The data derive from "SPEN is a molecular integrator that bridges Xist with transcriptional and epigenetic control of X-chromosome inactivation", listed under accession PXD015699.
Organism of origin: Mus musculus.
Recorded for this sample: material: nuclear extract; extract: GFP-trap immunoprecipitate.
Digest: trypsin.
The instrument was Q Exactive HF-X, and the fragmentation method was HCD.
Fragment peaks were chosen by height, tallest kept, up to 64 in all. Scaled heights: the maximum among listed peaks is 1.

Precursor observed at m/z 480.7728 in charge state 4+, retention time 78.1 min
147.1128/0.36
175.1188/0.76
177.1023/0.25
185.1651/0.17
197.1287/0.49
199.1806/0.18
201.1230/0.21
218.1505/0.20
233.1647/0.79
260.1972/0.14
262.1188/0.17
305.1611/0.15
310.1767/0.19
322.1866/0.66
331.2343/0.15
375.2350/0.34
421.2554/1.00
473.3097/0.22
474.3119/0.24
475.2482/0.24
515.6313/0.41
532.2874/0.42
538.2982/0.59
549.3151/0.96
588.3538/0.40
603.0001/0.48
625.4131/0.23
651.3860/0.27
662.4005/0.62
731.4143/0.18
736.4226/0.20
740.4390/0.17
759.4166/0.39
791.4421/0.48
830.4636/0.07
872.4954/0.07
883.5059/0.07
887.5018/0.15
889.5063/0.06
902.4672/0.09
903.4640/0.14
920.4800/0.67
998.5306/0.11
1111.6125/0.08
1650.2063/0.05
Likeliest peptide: LFDIRNLKEELQVFR
Estimated probability: 99%
Mass error: -0.4 ppm
Matched intensity: 59%
Source protein: pre-mRNA 3' end processing protein WDR33 (Wdr33, Q8K4P0)
Protein positions: 314-328
Observed mass: 1919.062 Da
Peak labels:
- y1, 175.1188
- a2, 233.1647
- y2-NH3, 305.1611
- y2, 322.1866
- y3, 421.2554
- y12^3+, 515.6313
- y4-NH3, 532.2874
- y4, 549.3151
- y14^3+, 603.0001
- y5, 662.4005
- a6, 731.4143
- b6, 759.4166
- y6, 791.4421
- y13^2+, 830.4636
- b7, 872.4954
- y7-H2O, 902.4672
- y7-NH3, 903.4640
- y7, 920.4800
- b9-H2O, 1111.6125